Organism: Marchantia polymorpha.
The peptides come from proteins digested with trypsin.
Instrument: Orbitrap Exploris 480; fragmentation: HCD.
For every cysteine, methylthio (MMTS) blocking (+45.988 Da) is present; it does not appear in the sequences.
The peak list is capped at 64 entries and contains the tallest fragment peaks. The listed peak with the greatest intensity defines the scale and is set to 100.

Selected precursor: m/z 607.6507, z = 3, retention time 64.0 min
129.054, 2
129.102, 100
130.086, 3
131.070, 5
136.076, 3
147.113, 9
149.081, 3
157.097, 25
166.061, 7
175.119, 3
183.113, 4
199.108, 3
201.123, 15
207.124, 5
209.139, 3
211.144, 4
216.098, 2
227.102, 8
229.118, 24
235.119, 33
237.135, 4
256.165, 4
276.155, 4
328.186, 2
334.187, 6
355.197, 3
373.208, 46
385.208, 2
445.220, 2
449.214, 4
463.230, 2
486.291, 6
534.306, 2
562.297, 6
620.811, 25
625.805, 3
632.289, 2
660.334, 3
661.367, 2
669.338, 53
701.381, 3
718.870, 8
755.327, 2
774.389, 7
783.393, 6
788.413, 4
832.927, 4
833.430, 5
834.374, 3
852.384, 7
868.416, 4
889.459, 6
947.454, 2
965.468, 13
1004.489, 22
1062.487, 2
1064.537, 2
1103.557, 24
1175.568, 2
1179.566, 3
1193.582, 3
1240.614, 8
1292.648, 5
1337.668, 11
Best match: GVVEVPHVDTSSQLPEK, probability 99%
Monoisotopic mass: 1819.9316 Da | Explained intensity: 85% | Bonds covered: 14 of 16 | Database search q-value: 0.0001 | From protein: Uncharacterized protein (AXG93_4360s1130, A0A176W1C0) | Organism: Marchantia polymorpha | Measured neutral mass: 1819.930 Da
Fragment assignments: 129.10 = a2 | 130.09 = y1-NH3 | 147.11 = y1 | 157.10 = b2 | 199.11 = internal-PE-CO | 201.12 = internal-VE-CO | 207.12 = internal-PH-CO | 209.14 = internal-HV-CO | 211.14 = internal-LP | 216.10 = internal-SQ | 227.10 = internal-PE | 229.12 = internal-VE | 235.12 = internal-PH | 237.14 = internal-HV | 256.17 = b3 | 276.16 = y2 | 328.19 = internal-VVE | 334.19 = internal-VPH | 355.20 = y3-H2O | 373.21 = y3 | 385.21 = b4 | 449.21 = internal-PHVD | 463.23 = internal-EVPH | 486.29 = y4 | 620.81 = y11²⁺ | 660.33 = y12-H2O²⁺ | 669.34 = y12²⁺ | 701.38 = y6 | 718.87 = y13²⁺ | 774.39 = y14-H2O²⁺ | 783.39 = y14²⁺ | 788.41 = y7 | 832.93 = y15²⁺ | 833.43 = y15²⁺ isotope | 889.46 = y8 | 1004.49 = y9 | 1103.56 = y10 | 1240.61 = y11 | 1337.67 = y12